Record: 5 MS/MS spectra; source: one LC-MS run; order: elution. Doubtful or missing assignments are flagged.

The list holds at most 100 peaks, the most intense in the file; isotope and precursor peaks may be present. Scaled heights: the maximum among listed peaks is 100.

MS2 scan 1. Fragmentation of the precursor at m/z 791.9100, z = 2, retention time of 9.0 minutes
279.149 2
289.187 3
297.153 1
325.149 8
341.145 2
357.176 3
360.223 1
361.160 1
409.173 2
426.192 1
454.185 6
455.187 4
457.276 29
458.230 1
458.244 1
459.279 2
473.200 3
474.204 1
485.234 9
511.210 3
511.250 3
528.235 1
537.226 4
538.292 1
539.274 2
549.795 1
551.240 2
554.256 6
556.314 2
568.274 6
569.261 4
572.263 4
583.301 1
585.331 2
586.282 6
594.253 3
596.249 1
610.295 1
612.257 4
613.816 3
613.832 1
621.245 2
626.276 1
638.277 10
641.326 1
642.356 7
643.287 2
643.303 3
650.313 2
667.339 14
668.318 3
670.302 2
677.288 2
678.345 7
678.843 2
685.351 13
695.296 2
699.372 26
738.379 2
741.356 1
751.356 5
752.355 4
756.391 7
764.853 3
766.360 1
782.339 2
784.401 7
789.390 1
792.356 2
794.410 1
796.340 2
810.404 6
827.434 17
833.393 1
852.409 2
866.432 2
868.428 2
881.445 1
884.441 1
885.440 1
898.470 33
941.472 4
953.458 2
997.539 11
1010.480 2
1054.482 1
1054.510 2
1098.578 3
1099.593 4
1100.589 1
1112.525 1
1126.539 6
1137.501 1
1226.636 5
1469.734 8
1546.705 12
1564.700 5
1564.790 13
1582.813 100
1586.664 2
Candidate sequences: {"INEQTVAQGGQPAAAK": "firm, 99%"}
Elemental formula: C66H111N21O24
Measured neutral mass: 1581.805 Da
Explained peaks:
289.187: y(3) +AAK
360.223: y(4) +A
457.276: y(5) +P
585.331: y(6) +Q
642.356: y(7) +G
699.372: y(8) +G
827.434: y(9) +Q
898.470: y(10) +A
997.539: y(11) +V
1098.578: y(12) +T
549.795: y(12)(2+)
1226.636: y(13) +Q
613.832: y(13)(2+)
678.345: y(14)(2+) +E
1469.734: y(15) +N
357.176: b(3) +INE
485.234: b(4) +Q
586.282: b(5) +T
685.351: b(6) +V
756.391: b(7) +A
884.441: b(8) +Q
941.472: b(9) +G
1126.539: b(11) +GQ
810.404: y(9)-17
881.445: y(10)-17
568.274: b(5)-18
569.261: b(5)-17
667.339: b(6)-18
668.318: b(6)-17
738.379: b(7)-18
866.432: b(8)-18
1582.813: prec
297.153: int(QPA)
473.200: int(NEQT)
474.204: int(NEQT) 13C
678.843: y(14)(2+) 13C
885.440: b(8) 13C

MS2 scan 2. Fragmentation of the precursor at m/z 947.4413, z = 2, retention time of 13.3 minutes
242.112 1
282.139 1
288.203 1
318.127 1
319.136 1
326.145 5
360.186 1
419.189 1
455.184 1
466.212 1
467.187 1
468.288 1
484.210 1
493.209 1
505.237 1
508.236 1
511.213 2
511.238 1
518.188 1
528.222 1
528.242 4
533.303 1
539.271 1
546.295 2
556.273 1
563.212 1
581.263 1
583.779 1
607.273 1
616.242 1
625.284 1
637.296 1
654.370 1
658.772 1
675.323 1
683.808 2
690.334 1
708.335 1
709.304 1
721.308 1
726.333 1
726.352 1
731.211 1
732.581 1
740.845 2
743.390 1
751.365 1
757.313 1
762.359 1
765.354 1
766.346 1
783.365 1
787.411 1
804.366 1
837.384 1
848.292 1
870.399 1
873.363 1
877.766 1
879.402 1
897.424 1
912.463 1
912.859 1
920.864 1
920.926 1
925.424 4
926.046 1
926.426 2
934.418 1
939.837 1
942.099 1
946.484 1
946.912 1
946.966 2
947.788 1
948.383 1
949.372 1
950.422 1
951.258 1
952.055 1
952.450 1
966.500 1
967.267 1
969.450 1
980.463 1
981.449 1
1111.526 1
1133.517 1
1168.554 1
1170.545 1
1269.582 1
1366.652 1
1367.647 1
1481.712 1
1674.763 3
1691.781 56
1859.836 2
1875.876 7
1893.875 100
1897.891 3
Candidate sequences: {"TTPNNPTGSVYSEEELR": "good, 90%"}
Elemental formula: C79H124N22O32
Measured neutral mass: 1892.868 Da
Specificity: one end was not made by the enzyme
Explained peaks:
288.203: y(2) +LR
546.295: y(4) +EE
675.323: y(5) +E
762.359: y(6) +S
925.424: y(7) +Y
1111.526: y(9) +SV
556.273: y(9)(2+)
1168.554: y(10) +G
1269.582: y(11) +T
1366.652: y(12) +P
740.845: y(13)(2+) +N
1691.781: y(15) +PN
528.242: b(5)
625.284: b(6) +P
726.333: b(7) +T
783.365: b(8) +G
870.399: b(9) +S
969.450: b(10) +V
1674.763: y(15)-17
837.384: y(15)-18(2+)
282.139: b(3)-18
511.213: b(5)-17
607.273: b(6)-18
708.335: b(7)-18
709.304: b(7)-17
765.354: b(8)-18
766.346: b(8)-17
952.450: b(10)-17
1893.875: prec
326.145: int(PNN)
581.263: int(PNNPTG)
926.426: y(7) 13C
1367.647: y(12) 13C

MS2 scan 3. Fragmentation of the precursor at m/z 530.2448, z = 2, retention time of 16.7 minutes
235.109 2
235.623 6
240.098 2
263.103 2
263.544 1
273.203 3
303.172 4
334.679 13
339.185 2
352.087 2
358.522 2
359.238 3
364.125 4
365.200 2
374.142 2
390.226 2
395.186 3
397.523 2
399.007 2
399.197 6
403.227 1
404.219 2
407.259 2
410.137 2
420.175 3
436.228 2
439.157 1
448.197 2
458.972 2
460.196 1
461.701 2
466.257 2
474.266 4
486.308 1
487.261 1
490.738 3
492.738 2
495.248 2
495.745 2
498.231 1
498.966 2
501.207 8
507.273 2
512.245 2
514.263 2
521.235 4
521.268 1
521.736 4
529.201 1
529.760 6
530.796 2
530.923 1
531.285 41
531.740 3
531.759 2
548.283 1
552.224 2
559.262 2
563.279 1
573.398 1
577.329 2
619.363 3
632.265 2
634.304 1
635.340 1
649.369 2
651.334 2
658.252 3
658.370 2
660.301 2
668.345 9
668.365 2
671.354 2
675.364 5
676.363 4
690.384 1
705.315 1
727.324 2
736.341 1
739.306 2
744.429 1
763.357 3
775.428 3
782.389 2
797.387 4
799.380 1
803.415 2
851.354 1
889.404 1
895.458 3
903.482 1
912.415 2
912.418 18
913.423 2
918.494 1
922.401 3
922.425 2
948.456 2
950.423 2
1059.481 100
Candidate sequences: {"FDEHGALDR": "good, 95%"}
Elemental formula: C45H66N14O16
Measured neutral mass: 1058.475 Da
Specificity: one end was not made by the enzyme
Explained peaks:
403.227: y(3) +LDR
474.266: y(4) +A
668.345: y(6) +HG
334.679: y(6)(2+)
797.387: y(7) +E
399.197: y(7)(2+)
912.418: y(8) +D
263.103: b(2) +FD
514.263: y(5)-17
448.197: y(8)-17(2+)
235.109: a(2)
521.235: prec-18(2+)
1059.481: prec
439.157: int(DEHG)
521.736: prec-18(2+) 13C
913.423: y(8) 13C

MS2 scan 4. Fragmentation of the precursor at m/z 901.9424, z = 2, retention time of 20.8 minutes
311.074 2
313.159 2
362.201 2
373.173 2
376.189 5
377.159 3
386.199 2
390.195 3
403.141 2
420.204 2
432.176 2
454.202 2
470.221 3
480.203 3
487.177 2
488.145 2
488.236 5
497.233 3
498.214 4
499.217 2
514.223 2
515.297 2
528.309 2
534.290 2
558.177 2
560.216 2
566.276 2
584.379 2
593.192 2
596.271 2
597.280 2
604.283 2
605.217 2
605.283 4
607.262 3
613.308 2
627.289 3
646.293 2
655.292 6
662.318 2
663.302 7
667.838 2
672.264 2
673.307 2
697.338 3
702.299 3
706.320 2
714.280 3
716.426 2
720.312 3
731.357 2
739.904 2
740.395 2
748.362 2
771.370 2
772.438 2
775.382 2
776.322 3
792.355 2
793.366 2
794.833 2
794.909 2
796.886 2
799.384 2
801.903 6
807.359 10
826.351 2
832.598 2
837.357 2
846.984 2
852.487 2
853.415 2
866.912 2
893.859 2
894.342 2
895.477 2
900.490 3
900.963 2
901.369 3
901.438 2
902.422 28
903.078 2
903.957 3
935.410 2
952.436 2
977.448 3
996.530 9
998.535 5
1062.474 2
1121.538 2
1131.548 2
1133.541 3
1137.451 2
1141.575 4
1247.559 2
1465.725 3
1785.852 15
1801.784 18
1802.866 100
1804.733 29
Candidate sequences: no reliable match
Measured neutral mass: 1801.870 Da

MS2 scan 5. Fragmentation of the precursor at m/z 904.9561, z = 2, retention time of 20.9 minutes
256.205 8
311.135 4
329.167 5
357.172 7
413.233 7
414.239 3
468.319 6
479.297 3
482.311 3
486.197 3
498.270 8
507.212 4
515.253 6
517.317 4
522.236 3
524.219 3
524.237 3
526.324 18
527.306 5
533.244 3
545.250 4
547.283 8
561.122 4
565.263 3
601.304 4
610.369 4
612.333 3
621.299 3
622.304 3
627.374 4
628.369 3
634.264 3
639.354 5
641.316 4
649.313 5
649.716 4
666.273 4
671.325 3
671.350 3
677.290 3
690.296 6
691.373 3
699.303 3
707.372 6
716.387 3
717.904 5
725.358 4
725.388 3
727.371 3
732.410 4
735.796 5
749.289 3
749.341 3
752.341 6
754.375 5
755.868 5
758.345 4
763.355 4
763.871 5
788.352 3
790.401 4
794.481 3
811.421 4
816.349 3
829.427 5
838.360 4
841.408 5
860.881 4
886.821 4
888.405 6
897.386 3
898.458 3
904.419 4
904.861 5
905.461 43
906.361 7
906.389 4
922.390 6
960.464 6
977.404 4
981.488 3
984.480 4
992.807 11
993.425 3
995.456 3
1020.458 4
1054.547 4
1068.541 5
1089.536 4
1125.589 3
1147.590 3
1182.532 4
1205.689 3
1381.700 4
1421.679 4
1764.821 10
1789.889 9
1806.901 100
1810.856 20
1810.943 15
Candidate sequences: {"IGIEITDSPYVVTN[+0.9840]MR": "tentative, 60%", "IGIEITDSPYVVTNMR[+0.9840]": "speculative, 10%"}
These differ only in where the modification sits.
Measured neutral mass: 1807.898 Da
Explained peaks for the leading candidate:
522.236: y(4)
621.299: y(5) +V
1182.532: y(10)
763.355: y(13)(2+) +EIT
413.233: b(4)
526.324: b(5) +I
627.374: b(6) +T
829.427: b(8) +DS
1089.536: b(10) +PY
811.421: b(8)-18
256.205: a(3)
414.239: b(4) 13C

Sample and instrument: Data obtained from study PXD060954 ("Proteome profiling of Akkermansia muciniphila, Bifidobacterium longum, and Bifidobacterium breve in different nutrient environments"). The biological material was derived from Akkermansia muciniphila ATCC BAA-835. Recorded for this sample: strain: ATCC BAA-835; treatment: monoculture; medium: BHI base medium; material: cell pellet; time: 24 h. Digestion enzyme: trypsin. Acquisition instrument: timsTOF Pro.